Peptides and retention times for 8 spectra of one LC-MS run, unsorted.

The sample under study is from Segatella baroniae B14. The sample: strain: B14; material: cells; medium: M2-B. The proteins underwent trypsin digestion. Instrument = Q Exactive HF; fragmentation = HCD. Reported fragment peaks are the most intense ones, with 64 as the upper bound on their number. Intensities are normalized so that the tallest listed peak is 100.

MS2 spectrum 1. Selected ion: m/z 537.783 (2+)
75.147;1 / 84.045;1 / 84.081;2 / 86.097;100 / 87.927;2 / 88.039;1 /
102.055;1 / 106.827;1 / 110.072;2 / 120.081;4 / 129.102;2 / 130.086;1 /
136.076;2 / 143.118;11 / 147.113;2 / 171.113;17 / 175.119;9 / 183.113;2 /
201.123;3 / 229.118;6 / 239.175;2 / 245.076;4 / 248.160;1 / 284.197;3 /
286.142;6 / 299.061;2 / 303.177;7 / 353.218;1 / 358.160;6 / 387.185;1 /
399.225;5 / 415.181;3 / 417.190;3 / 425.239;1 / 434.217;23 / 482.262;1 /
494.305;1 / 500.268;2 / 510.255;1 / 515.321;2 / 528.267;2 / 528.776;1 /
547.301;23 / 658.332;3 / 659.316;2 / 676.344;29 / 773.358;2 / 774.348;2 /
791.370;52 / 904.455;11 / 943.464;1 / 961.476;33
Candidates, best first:
  LGLDEIMQR (99%)
Ion assignments: 84.045 imm E-H2O; 86.097 imm L/I; 88.039 imm D; 102.055 imm E; 143.118 a2; 171.113 b2; 175.119 y1; 201.123 internal-LD-CO; 229.118 internal-LD; 245.076 internal-DE; 284.197 b3; 286.142 internal-GLD; 303.177 y2; 358.160 internal-LDE; 387.185 y6-H2O++; 399.225 b4; 415.181 internal-GLDE; 417.190 y3-NH3; 434.217 y3; 500.268 a5; 510.255 b5-H2O; 528.267 b5; 528.776 parent-H2O++; 547.301 y4; 658.332 y5-H2O; 659.316 y5-NH3; 676.344 y5; 773.358 y6-H2O; 774.348 y6-NH3; 791.370 y6; 904.455 y7; 943.464 y8-H2O; 961.476 y8
Recorded at 63.3 min

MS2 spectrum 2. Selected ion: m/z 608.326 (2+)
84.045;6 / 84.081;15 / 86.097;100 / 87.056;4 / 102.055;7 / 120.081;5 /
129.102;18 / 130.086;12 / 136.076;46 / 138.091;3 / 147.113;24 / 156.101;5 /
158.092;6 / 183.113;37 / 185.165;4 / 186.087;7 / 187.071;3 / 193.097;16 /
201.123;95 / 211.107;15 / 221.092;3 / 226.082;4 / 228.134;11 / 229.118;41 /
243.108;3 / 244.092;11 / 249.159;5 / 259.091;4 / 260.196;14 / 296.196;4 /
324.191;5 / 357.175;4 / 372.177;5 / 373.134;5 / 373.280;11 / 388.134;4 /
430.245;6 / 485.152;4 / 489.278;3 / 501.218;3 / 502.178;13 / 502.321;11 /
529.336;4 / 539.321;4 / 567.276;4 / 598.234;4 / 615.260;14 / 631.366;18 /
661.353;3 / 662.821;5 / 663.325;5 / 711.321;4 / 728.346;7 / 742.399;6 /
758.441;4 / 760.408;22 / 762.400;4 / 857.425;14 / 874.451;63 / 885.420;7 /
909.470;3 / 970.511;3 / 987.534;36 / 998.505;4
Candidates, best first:
  EVINEEELLK (99%)
Ion assignments: 84.045 imm E-H2O; 84.081 imm K-NH3; 86.097 imm L/I; 87.056 imm N; 102.055 a1; 129.102 y1-H2O; 130.086 y1-NH3; 147.113 y1; 201.123 a2; 211.107 b2-H2O; 226.082 internal-NE-H2O; 228.134 internal-IN; 229.118 b2; 244.092 internal-NE; 259.091 internal-EE; 260.196 y2; 324.191 b3-H2O; 357.175 internal-INE; 372.177 internal-EEL; 373.134 internal-NEE; 373.280 y3; 388.134 internal-EEE; 501.218 internal-EEEL; 502.178 internal-NEEE; 502.321 y4; 567.276 b5-H2O; 631.366 y5; 742.399 y6-H2O; 760.408 y6; 857.425 y7-NH3; 874.451 y7; 970.511 y8-NH3; 987.534 y8
Recorded at 57.9 min

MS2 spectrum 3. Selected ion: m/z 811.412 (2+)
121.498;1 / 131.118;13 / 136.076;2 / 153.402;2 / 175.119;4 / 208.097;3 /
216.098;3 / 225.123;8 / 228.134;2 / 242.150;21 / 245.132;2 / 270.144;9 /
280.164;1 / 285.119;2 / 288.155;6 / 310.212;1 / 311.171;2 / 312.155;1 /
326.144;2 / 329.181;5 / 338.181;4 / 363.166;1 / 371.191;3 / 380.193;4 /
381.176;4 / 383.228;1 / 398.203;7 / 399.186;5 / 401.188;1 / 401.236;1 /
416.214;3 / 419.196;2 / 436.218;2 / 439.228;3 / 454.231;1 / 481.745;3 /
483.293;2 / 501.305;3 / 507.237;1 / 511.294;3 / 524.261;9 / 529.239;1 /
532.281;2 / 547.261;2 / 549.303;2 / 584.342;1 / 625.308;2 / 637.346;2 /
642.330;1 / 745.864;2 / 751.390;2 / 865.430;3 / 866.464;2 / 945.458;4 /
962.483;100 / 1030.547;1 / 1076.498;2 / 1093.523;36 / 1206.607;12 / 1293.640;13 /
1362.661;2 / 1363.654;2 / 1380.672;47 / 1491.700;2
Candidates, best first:
  LQSSLMPNNIWYR (99%)
Ion assignments: 136.076 imm Y; 175.119 y1; 216.098 internal-QS; 225.123 b2-NH3; 228.134 internal-NI; 242.150 b2; 245.132 internal-LM; 270.144 internal-SSL-H2O; 288.155 internal-SSL; 311.171 b3-H2O; 312.155 b3-NH3; 326.144 internal-PNN; 329.181 b3; 338.181 y2; 398.203 b4-H2O; 399.186 b4-NH3; 416.214 b4; 419.196 internal-SSLM; 439.228 internal-PNNI; 481.745 y7++; 507.237 y3-NH3; 524.261 y3; 547.261 y8++; 625.308 internal-PNNIW; 637.346 y4; 642.330 b6-H2O; 745.864 y12-H2O++; 751.390 y5; 865.430 y6; 945.458 y7-NH3; 962.483 y7; 1076.498 y8-NH3; 1093.523 y8; 1206.607 y9; 1293.640 y10; 1362.661 y11-H2O; 1363.654 y11-NH3; 1380.672 y11; 1491.700 y12-NH3
Recorded at 70.9 min

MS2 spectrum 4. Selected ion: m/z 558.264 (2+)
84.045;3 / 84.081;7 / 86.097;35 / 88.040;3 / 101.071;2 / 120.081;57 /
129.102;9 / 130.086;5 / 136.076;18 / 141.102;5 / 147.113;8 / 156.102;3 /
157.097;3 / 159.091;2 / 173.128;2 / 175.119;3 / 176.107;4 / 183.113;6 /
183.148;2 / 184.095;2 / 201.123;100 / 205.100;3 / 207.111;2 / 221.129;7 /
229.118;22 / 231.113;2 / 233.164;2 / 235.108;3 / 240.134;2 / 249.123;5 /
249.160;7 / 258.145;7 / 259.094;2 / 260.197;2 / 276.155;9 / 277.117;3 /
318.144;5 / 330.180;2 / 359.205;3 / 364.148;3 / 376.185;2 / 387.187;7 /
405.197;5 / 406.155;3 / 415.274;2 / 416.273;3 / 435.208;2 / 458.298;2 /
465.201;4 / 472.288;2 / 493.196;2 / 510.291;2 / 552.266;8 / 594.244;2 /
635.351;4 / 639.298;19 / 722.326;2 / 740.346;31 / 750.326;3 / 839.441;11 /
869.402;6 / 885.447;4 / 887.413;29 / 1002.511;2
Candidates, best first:
  DLFTSFEEK (99%)
Ion assignments: 84.045 imm E-H2O; 84.081 imm K-NH3; 86.097 imm L/I; 88.040 a1; 120.081 imm F; 129.102 y1-H2O; 130.086 y1-NH3; 147.113 y1; 201.123 a2; 207.111 internal-SF-CO; 221.129 internal-FT-CO; 229.118 b2; 231.113 internal-FT-H2O; 235.108 internal-SF; 249.123 internal-FT; 258.145 y2-H2O; 259.094 internal-EE; 276.155 y2; 277.117 internal-FE; 364.148 internal-SFE; 376.185 b3; 387.187 y3-H2O; 405.197 y3; 435.208 y7-H2O++; 465.201 internal-TSFE; 493.196 internal-SFEE; 552.266 y4; 639.298 y5; 740.346 y6; 869.402 y7-H2O; 887.413 y7
Likely interfering peptide: LYGFYIPSR [z=2] - 175.119 y1; 359.205 y3; 472.288 y4; 635.351 y5; 839.441 y7
Recorded at 68.7 min

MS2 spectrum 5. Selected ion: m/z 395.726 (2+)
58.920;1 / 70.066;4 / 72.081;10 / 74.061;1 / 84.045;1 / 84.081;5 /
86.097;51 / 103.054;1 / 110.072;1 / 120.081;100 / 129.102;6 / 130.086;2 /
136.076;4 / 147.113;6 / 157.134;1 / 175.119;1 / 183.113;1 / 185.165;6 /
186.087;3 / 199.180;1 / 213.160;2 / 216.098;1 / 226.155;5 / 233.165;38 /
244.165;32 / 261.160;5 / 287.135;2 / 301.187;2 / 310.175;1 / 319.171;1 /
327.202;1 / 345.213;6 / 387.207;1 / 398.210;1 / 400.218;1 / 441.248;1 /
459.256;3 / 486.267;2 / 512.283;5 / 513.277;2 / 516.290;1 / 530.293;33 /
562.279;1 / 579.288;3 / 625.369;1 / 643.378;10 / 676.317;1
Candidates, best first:
  FLANTPK (99%)
Ion assignments: 70.066 imm P; 74.061 imm T; 84.081 imm K-NH3; 86.097 imm L/I; 120.081 imm F; 129.102 y1-H2O; 130.086 y1-NH3; 147.113 y1; 186.087 internal-AN; 216.098 internal-NT; 226.155 y2-H2O; 233.165 a2; 244.165 y2; 261.160 b2; 287.135 internal-ANT; 327.202 y3-H2O; 345.213 y3; 400.218 internal-LANT; 441.248 y4-H2O; 459.256 y4; 512.283 y5-H2O; 530.293 y5; 625.369 y6-H2O; 643.378 y6
Recorded at 36.4 min

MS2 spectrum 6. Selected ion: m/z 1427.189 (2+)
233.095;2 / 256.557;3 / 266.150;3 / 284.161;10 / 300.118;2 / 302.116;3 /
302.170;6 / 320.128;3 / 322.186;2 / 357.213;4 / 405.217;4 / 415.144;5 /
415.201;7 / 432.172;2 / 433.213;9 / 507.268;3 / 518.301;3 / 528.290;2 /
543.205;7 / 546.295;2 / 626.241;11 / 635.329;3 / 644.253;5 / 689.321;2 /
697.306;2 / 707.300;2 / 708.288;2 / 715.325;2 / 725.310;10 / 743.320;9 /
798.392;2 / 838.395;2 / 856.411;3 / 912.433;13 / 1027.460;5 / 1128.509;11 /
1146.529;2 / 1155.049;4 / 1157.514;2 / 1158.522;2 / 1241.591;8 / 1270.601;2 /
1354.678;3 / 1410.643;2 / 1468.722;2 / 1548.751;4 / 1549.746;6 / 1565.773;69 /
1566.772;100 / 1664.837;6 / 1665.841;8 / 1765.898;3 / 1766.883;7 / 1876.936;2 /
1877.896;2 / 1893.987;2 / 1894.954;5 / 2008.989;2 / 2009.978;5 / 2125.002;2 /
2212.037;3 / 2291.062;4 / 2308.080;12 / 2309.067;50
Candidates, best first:
  LSTMIPSDDQTVPNLLTDNYQNAFR (99%)
Ion assignments: 284.161 b3-H2O; 300.118 internal-PSD; 302.116 internal-STM-H2O; 302.170 b3; 320.128 internal-STM; 322.186 y2; 405.217 a4; 415.144 internal-PSDD; 415.201 b4-H2O; 433.213 b4; 507.268 y4; 518.301 a5; 528.290 b5-H2O; 543.205 internal-PSDDQ; 546.295 b5; 635.329 y5; 644.253 internal-PSDDQT; 798.392 y6; 912.433 y7; 1027.460 y8; 1128.509 y9; 1241.591 y10; 1270.601 b12-H2O; 1354.678 y11; 1468.722 y12; 1548.751 y13-NH3; 1549.746 y13-NH3 iso1; 1565.773 y13; 1566.772 y13 iso1; 1664.837 y14; 1665.841 y14 iso1; 1765.898 y15; 1876.936 y16-NH3; 2008.989 y17; 2291.062 y20-NH3; 2308.080 y20
Recorded at 79.5 min

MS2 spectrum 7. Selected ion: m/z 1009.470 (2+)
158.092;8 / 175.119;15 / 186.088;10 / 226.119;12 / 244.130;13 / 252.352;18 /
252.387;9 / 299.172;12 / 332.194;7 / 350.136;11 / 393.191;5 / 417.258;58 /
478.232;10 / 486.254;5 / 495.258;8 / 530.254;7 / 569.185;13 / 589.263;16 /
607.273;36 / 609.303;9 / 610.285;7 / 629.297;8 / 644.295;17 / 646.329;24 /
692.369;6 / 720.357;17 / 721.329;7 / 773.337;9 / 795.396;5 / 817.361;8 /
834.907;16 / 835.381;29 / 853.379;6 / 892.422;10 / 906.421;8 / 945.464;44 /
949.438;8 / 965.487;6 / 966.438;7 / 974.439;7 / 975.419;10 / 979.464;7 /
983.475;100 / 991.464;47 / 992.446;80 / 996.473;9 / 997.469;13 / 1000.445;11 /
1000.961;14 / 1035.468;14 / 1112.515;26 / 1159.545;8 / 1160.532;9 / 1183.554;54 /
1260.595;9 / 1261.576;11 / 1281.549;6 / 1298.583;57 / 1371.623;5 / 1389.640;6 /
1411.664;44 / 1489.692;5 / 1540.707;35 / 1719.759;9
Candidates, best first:
  YADKEIDAEPLENHMSR (99%)
Ion assignments: 158.092 y1-NH3; 175.119 y1; 244.130 internal-DK; 350.136 b3; 393.191 y3; 478.232 b4; 486.254 internal-DKEI; 530.254 y4; 589.263 b5-H2O; 607.273 b5; 644.295 y5; 720.357 b6; 773.337 y6; 834.907 y14++; 835.381 b7; 892.422 y15++; 906.421 b8; 983.475 y8; 1000.961 parent-NH3++; 1035.468 b9; 1112.515 y9; 1183.554 y10; 1281.549 y11-NH3; 1298.583 y11; 1411.664 y12; 1540.707 y13
Recorded at 47.5 min

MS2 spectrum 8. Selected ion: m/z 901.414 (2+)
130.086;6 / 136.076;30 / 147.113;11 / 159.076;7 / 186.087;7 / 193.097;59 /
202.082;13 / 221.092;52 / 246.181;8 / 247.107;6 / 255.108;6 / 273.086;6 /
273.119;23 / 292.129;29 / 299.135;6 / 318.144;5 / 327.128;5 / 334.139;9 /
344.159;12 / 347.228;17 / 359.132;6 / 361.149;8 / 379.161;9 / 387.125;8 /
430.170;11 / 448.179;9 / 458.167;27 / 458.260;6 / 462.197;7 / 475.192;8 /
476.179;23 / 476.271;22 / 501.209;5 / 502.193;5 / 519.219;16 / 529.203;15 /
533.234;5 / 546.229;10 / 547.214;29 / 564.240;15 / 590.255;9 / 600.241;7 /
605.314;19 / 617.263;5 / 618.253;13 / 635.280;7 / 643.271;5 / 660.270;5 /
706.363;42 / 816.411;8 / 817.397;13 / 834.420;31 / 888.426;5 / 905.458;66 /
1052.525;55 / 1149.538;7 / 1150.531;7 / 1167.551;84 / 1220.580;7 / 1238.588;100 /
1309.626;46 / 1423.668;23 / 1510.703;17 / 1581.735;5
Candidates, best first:
  GYASNAADFAQTEETVK (99%)
Ion assignments: 130.086 y1-NH3; 136.076 imm Y; 147.113 y1; 159.076 internal-AS; 186.087 internal-NA; 193.097 a2; 202.082 internal-SN; 221.092 b2; 246.181 y2; 255.108 internal-ASN-H2O; 273.119 internal-ASN; 292.129 b3; 334.139 internal-ADF; 344.159 internal-ASNA; 347.228 y3; 361.149 b4-H2O; 379.161 b4; 458.260 y4-H2O; 462.197 internal-DFAQ; 475.192 b5-H2O; 476.179 b5-NH3; 476.271 y4; 546.229 b6-H2O; 547.214 b6-NH3; 564.240 b6; 605.314 y5; 617.263 b7-H2O; 618.253 b7-NH3; 635.280 b7; 706.363 y6; 816.411 y7-H2O; 817.397 y7-NH3; 834.420 y7; 888.426 y8-NH3; 905.458 y8; 1052.525 y9; 1149.538 y10-H2O; 1150.531 y10-NH3; 1167.551 y10; 1220.580 y11-H2O; 1238.588 y11; 1309.626 y12; 1423.668 y13; 1510.703 y14; 1581.735 y15
Recorded at 52.9 min